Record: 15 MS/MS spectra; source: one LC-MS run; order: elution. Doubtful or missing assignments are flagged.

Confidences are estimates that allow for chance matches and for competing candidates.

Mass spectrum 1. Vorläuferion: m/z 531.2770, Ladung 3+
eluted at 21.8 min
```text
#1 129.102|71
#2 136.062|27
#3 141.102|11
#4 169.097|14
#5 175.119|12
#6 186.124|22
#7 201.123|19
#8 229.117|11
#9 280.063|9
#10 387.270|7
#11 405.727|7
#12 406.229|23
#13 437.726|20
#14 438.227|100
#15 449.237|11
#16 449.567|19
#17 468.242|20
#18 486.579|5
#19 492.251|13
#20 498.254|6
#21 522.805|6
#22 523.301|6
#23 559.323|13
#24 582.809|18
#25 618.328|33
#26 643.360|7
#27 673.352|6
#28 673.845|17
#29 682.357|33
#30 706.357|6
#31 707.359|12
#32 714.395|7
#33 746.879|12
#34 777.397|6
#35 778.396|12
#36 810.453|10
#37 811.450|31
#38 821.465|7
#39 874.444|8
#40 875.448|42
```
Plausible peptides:
1. VEQATKPSFESGRR (90%)
Fragment matches:
- 175.119: y1 +R
- 468.242: y8(2+)
- 582.809: y10(2+) +TK
- 618.328: y11(2+) +A
- 682.357: y12(2+) +Q
- 746.879: y13(2+) +E
- 498.254: y13(3+)
- 229.117: b2 +VE
- 673.352: y12-H2O(2+)
- 673.845: y12-NH3(2+)
- 201.123: a2
Likely interfering peptide: GKPAM[Oxidation]GDVLR/2 at m/z 530.28, with b2 186.124, y3 387.270, y5 559.323, y6 706.357, y7 777.397, y8 874.444

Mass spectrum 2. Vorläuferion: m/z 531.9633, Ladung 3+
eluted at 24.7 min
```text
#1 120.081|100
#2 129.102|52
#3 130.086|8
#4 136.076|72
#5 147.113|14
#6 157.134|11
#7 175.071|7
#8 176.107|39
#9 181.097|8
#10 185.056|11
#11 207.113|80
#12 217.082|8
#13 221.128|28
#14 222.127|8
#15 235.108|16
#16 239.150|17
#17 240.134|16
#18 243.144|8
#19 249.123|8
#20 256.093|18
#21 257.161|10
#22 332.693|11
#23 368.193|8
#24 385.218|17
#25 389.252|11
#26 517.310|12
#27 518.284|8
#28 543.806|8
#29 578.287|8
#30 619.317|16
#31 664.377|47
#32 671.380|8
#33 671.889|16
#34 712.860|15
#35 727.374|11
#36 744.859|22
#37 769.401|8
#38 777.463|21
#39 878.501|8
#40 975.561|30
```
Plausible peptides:
1. AYQKQPTIFQNKK (99%)
Fragment matches:
- 147.113: y1 +K
- 389.252: y3 +NK
- 517.310: y4 +Q
- 664.377: y5 +F
- 332.693: y5(2+)
- 777.463: y6 +I
- 878.501: y7 +T
- 975.561: y8 +P
- 235.108: b2 +AY
- 619.317: b5 +QKQ
- 129.102: y1-H2O
- 130.086: y1-NH3
- 543.806: y9-NH3(2+)
- 671.380: y11-H2O(2+)
- 207.113: a2
- 243.144: internal NK
- 257.161: internal QK
- 385.218: internal QKQ
- 120.081: imm. F
- 136.076: imm. Y

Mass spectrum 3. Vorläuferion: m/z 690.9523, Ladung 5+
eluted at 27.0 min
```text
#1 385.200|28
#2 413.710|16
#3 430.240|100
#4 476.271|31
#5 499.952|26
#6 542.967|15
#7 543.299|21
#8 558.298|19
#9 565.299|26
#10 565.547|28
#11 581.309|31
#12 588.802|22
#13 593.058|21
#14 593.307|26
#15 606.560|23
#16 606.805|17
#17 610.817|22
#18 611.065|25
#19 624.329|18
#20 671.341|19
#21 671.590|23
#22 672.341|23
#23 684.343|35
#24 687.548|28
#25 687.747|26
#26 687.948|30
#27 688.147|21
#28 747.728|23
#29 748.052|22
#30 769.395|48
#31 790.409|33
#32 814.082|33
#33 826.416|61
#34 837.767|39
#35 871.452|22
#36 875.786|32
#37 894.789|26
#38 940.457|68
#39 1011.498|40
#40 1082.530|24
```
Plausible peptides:
1. RGPARPRPAPAIGEAEDKENQQAANGPNQPSAR (90%)
Fragment matches:
- 430.240: y4
- 558.298: y5 +Q
- 672.341: y6 +N
- 769.395: y7 +P
- 385.200: y7(2+)
- 826.416: y8 +G
- 413.710: y8(2+)
- 940.457: y9 +N
- 1011.498: y10 +A
- 1082.530: y11 +A
- 476.271: b14(3+)
- 499.952: b15(3+) +A
- 542.967: b16(3+) +E
- 871.452: b17(2+) +D
- 581.309: b17(3+)
- 747.728: b21(3+)
- 790.409: b22(3+) +Q
- 814.082: b23(3+) +A
- 837.767: b24(3+) +A
- 875.786: b25(3+) +N
- 894.789: b26(3+) +G
- 687.548: prec-NH3(5+)
- 543.299: b16(3+) iso1
- 687.747: prec-NH3(5+) iso1
- 687.948: prec-NH3(5+) iso2
- 688.147: prec-NH3(5+) iso3

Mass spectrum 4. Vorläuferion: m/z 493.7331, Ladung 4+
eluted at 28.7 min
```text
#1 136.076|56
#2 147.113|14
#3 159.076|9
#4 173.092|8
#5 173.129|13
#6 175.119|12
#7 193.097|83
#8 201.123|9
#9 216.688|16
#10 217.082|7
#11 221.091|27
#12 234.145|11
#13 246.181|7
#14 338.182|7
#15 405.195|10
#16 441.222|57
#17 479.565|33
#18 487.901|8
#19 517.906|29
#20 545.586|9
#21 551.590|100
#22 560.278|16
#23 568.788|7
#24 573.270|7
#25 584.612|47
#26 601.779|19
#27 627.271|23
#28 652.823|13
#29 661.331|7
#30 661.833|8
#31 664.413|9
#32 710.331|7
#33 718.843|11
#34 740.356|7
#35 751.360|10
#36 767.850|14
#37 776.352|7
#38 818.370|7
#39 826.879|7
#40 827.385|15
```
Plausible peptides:
1. GYVTDDGQGMGRGSRPYR (90%)
Fragment matches:
- 175.119: y1 +R
- 338.182: y2 +Y
- 568.788: y10(2+)
- 661.331: y12(2+) +GQ
- 441.222: y12(3+)
- 718.843: y13(2+) +D
- 479.565: y13(3+)
- 776.352: y14(2+) +D
- 517.906: y14(3+)
- 826.879: y15(2+) +T
- 551.590: y15(3+)
- 584.612: y16(3+) +V
- 221.091: b2 +GY
- 545.586: b16(3+)
- 560.278: y10-NH3(2+)
- 652.823: y12-NH3(2+)
- 710.331: y13-NH3(2+)
- 767.850: y14-NH3(2+)
- 818.370: y15-NH3(2+)
- 193.097: a2
- 173.129: internal VT-CO
- 201.123: internal VT
- 217.082: internal TD
- 136.076: imm. Y
- 661.833: y12(2+) iso1

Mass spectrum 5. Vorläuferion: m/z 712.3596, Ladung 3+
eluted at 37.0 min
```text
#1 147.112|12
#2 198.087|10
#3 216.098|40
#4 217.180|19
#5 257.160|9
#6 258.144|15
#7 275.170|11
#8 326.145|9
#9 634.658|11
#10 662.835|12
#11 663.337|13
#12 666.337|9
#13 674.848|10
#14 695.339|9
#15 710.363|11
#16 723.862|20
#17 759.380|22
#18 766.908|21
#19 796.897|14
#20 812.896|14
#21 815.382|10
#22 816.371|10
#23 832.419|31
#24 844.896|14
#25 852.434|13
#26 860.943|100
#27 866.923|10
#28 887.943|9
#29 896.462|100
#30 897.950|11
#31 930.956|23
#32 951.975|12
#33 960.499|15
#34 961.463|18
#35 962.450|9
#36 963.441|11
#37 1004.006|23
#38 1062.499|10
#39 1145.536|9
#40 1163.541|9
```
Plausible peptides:
1. GASQAGMLAPGTRRDIYDQK (99%)
Fragment matches:
- 147.112: y1 +K
- 275.170: y2 +Q
- 666.337: y5 +IYD
- 674.848: y11(2+)
- 710.363: y12(2+) +A
- 766.908: y13(2+) +L
- 832.419: y14(2+) +M
- 860.943: y15(2+) +G
- 896.462: y16(2+) +A
- 960.499: y17(2+) +Q
- 1004.006: y18(2+) +S
- 216.098: b3 +GAS
- 930.956: b18(2+)
- 257.160: y2-H2O
- 258.144: y2-NH3
- 852.434: y15-NH3(2+)
- 887.943: y16-NH3(2+)
- 951.975: y17-NH3(2+)
- 198.087: b3-H2O
- 326.145: b4-H2O

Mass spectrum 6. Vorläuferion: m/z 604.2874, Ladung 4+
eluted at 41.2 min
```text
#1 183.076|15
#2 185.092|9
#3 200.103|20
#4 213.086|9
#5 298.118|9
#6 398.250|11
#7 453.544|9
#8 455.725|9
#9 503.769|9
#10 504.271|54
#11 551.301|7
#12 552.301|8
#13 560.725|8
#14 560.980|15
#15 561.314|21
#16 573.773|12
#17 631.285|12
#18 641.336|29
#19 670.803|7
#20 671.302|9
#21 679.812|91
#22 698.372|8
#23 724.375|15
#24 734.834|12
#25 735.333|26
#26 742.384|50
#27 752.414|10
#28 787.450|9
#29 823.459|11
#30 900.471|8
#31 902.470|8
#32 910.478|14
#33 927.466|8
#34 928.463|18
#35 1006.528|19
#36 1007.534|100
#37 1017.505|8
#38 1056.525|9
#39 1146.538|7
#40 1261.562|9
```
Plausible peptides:
1. RLQQDTWQPDEDDANRLGEK (99%)
Fragment matches:
- 787.450: y7
- 902.470: y8 +D
- 1017.505: y9 +D
- 1146.538: y10 +E
- 573.773: y10(2+)
- 1261.562: y11 +D
- 631.285: y11(2+)
- 679.812: y12(2+) +P
- 453.544: y12(3+)
- 398.250: b3 +RLQ
- 641.336: b5 +QD
- 742.384: b6 +T
- 928.463: b7 +W
- 1056.525: b8 +Q
- 670.803: y12-H2O(2+)
- 671.302: y12-NH3(2+)
- 734.834: y13-H2O(2+)
- 735.333: y13-NH3(2+)
- 724.375: b6-H2O
- 455.725: b7-H2O(2+)
- 900.471: a7
- 185.092: internal PD-CO
- 213.086: internal PD

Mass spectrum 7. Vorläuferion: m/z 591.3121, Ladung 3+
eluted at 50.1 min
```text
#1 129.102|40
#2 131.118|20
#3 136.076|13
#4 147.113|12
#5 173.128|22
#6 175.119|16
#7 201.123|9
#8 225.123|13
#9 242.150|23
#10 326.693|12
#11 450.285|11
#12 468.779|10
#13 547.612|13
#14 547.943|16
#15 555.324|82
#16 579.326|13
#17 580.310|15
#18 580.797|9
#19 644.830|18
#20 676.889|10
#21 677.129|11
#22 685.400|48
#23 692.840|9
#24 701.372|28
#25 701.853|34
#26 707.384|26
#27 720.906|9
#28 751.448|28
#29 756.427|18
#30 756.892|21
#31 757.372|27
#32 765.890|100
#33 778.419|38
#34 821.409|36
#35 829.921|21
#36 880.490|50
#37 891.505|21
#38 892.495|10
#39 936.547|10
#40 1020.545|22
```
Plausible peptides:
1. LQEIEELEREAERK (90%)
Fragment matches:
- 147.113: y1 +K
- 580.310: y9(2+)
- 644.830: y10(2+) +E
- 701.372: y11(2+) +I
- 765.890: y12(2+) +E
- 829.921: y13(2+) +Q
- 242.150: b2 +LQ
- 129.102: y1-H2O
- 756.892: y12-H2O(2+)
- 757.372: y12-NH3(2+)
- 821.409: y13-NH3(2+)
- 225.123: b2-NH3

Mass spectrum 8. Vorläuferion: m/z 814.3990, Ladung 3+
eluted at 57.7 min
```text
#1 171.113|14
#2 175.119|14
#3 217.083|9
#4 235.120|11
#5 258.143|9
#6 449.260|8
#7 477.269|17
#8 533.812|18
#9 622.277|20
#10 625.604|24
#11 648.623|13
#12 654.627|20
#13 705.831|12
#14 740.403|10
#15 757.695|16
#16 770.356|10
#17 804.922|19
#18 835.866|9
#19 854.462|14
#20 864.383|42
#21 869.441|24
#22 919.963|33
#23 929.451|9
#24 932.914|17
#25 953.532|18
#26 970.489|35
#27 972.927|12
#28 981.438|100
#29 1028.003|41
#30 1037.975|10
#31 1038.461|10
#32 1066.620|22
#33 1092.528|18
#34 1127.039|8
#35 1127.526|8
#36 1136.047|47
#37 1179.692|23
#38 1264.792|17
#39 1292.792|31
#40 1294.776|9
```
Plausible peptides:
1. GLSEDTTEETLKESFEGSVRAR (90%)
Fragment matches:
- 175.119: y1 +R
- 740.403: y13(2+)
- 804.922: y14(2+) +E
- 869.441: y15(2+) +E
- 919.963: y16(2+) +T
- 970.489: y17(2+) +T
- 1028.003: y18(2+) +D
- 1092.528: y19(2+) +E
- 1136.047: y20(2+) +S
- 757.695: y20(3+)
- 171.113: b2 +GL
- 258.143: b3 +S
- 1127.039: y20-H2O(2+)
- 1127.526: y20-NH3(2+)

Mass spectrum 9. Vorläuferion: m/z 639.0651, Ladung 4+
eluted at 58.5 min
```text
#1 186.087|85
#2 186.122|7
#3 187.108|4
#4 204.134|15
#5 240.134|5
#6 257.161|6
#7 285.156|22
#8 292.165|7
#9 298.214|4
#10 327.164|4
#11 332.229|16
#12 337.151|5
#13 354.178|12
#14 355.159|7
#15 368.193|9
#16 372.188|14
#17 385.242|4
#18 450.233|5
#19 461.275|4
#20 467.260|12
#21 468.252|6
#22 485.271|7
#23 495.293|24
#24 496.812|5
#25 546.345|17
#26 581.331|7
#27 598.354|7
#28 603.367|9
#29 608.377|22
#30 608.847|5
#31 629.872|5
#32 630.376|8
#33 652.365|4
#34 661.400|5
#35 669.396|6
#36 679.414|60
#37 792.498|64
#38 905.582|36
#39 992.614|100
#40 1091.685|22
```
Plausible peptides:
1. NDFRLQPSSTSESMDQLLSKNR (50%)
Fragment matches: no assignments

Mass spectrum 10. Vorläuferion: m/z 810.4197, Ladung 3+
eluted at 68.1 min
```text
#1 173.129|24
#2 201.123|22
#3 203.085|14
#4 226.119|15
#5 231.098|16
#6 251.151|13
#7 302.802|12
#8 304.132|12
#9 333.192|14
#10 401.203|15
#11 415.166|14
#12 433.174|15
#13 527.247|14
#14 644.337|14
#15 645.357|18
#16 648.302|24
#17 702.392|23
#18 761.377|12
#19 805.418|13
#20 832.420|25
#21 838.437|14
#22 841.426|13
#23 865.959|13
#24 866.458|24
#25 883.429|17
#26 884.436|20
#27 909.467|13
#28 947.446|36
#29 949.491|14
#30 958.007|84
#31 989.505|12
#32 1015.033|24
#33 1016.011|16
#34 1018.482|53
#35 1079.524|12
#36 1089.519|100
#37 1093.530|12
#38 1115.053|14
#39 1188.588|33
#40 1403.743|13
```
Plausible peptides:
1. SLAENPSGSLVQEPFQLATERR (60%)
Fragment matches:
- 865.959: y15(2+)
- 909.467: y16(2+) +S
- 958.007: y17(2+) +P
- 1015.033: y18(2+) +N
- 1115.053: y20(2+) +AE
- 201.123: b2 +SL
- 401.203: b4 +AE
- 949.491: y17-NH3(2+)
- 173.129: a2
- 866.458: y15(2+) iso1
Likely interfering peptide: MATEVAADALGEEWK/2 at m/z 810.88, with b2 203.085, b3 304.132, y2 333.192, b4 433.174, y5 648.302, y6 761.377, y7 832.420, y8 947.446, y9 1018.482, y10 1089.519, y11 1188.588

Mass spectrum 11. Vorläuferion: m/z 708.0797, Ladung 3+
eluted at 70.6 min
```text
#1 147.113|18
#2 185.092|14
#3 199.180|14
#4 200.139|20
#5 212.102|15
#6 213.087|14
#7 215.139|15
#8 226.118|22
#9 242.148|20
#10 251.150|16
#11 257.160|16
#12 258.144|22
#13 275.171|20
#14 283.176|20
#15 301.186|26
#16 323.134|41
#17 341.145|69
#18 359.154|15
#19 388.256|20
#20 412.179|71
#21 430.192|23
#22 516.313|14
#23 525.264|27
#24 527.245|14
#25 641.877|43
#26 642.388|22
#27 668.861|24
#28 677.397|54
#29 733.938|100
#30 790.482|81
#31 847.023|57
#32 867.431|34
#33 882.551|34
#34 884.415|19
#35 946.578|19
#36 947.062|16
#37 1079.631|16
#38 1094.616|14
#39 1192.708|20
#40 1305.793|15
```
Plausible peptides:
1. ETQALILAPTRELAVQIQK (99%)
Fragment matches:
- 147.113: y1 +K
- 275.171: y2 +Q
- 388.256: y3 +I
- 516.313: y4 +Q
- 641.877: y11(2+)
- 677.397: y12(2+) +A
- 733.938: y13(2+) +L
- 790.482: y14(2+) +I
- 847.023: y15(2+) +L
- 882.551: y16(2+) +A
- 946.578: y17(2+) +Q
- 359.154: b3 +ETQ
- 430.192: b4 +A
- 257.160: y2-H2O
- 258.144: y2-NH3
- 213.087: b2-H2O
- 341.145: b3-H2O
- 412.179: b4-H2O
- 525.264: b5-H2O
- 242.148: internal QI

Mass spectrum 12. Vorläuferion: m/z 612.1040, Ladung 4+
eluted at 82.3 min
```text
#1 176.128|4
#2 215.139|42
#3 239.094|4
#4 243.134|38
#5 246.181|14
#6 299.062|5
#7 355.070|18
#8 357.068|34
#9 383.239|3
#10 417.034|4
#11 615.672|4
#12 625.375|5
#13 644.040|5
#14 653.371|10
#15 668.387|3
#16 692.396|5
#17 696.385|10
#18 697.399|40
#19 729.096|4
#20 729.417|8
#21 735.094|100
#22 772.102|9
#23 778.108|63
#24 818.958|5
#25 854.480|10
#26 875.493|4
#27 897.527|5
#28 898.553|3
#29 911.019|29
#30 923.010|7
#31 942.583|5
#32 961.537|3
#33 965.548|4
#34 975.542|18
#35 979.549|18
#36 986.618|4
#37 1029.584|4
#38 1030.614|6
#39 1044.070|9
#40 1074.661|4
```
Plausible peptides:
1. IEISELNRVIQRLQGEIAHVK (90%)
Fragment matches:
- 246.181: y2 +VK
- 383.239: y3 +H
- 625.375: y16(3+)
- 668.387: y17(3+) +E
- 697.399: y18(3+) +S
- 735.094: y19(3+) +I
- 778.108: y20(3+) +E
- 243.134: b2 +IE
- 875.493: b15(2+)
- 215.139: a2

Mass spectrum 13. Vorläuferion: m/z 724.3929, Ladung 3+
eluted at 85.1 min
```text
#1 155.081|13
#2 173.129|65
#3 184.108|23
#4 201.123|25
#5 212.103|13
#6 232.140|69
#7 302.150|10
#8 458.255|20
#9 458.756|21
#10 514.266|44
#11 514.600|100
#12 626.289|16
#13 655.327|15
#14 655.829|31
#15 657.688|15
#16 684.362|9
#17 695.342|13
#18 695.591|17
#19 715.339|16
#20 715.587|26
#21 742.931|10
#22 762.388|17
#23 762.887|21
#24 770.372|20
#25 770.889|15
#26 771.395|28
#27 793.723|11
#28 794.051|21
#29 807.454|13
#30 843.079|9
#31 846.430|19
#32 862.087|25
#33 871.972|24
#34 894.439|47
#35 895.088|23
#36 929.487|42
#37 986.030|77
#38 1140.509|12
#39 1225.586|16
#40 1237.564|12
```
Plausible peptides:
1. SILDEELQRLKAEVTEAAR (90%)
Fragment matches:
- 846.430: y8
- 742.931: y13(2+)
- 807.454: y14(2+) +E
- 871.972: y15(2+) +E
- 929.487: y16(2+) +D
- 986.030: y17(2+) +L
- 657.688: y17(3+)
- 201.123: b2 +SI
- 173.129: a2

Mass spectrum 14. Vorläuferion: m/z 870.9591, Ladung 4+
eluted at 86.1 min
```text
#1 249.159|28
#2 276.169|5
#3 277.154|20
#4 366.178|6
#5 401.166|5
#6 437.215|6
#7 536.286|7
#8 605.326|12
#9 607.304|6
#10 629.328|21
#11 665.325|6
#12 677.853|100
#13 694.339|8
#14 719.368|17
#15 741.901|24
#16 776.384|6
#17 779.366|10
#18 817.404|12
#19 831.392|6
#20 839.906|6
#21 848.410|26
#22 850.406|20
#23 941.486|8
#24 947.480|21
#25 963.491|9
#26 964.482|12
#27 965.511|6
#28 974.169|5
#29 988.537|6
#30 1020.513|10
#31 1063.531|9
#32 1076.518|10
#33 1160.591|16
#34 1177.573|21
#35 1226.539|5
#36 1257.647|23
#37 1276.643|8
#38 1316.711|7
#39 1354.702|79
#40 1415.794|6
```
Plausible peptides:
1. IYVDDGLISLQVKEKGADFLVTEVENGGSLGSK (90%)
Fragment matches:
- 605.326: y7
- 719.368: y8 +N
- 848.410: y9 +E
- 947.480: y10 +V
- 1076.518: y11 +E
- 1177.573: y12 +T
- 1276.643: y13 +V
- 277.154: b2 +IY
- 776.384: b7
- 1316.711: b12
- 831.392: y9-NH3
- 817.404: y16-H2O(2+)
- 249.159: a2
- 401.166: internal DDGL

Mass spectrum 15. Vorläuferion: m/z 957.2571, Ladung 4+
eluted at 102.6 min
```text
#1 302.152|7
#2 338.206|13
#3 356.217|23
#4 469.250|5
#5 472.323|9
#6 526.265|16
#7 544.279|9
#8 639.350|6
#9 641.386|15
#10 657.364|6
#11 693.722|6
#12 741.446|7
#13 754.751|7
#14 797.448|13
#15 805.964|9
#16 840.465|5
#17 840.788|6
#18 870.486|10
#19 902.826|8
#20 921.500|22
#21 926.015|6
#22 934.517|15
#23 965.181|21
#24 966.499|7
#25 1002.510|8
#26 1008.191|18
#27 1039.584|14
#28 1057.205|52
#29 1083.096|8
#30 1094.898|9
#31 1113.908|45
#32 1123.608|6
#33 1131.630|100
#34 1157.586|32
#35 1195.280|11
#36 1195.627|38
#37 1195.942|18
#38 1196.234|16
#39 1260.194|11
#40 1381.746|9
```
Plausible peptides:
1. ELLMGIFEMGWEKPSPIQEESIPIALSGRDILAR (99%)
Fragment matches:
- 472.323: y4
- 641.386: y12(2+)
- 741.446: y14(2+) +SI
- 805.964: y15(2+) +E
- 870.486: y16(2+) +E
- 934.517: y17(2+) +Q
- 1039.584: y19(2+) +PI
- 1083.096: y20(2+) +S
- 1131.630: y21(2+) +P
- 754.751: y21(3+)
- 797.448: y22(3+) +K
- 1260.194: y23(2+) +E
- 840.465: y23(3+)
- 1381.746: y25(2+) +GW
- 921.500: y25(3+)
- 965.181: y26(3+) +M
- 1008.191: y27(3+) +E
- 1057.205: y28(3+) +F
- 1094.898: y29(3+) +I
- 1113.908: y30(3+) +G
- 1157.586: y31(3+) +M
- 1195.280: y32(3+) +L
- 356.217: b3 +ELL
- 544.279: b5 +MG
- 657.364: b6 +I
- 338.206: b3-H2O
- 469.250: b4-H2O
- 526.265: b5-H2O
- 639.350: b6-H2O
- 302.152: internal LMG

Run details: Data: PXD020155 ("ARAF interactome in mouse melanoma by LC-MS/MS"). Material from Mus musculus was analysed. NP40 lysis; anti-ARAF immunoprecipitation with protein-A magnetic beads; on-bead trypsin/LysC digestion; C18 StageTip desalting; nanoLC on a 50 cm C18 column; Q Exactive HF-X, data-dependent top-20 HCD, label-free. The sample: strain: NRAS-mutated mouse melanoma cells; material: cultured melanoma cells; medium: HAM F-12 with 10% fetal bovine serum; extract: anti-ARAF immunoprecipitation, on-bead tryptic digest. Peptides were generated by digestion with trypsin. Recorded with HCD fragmentation (instrument: Q Exactive HF-X).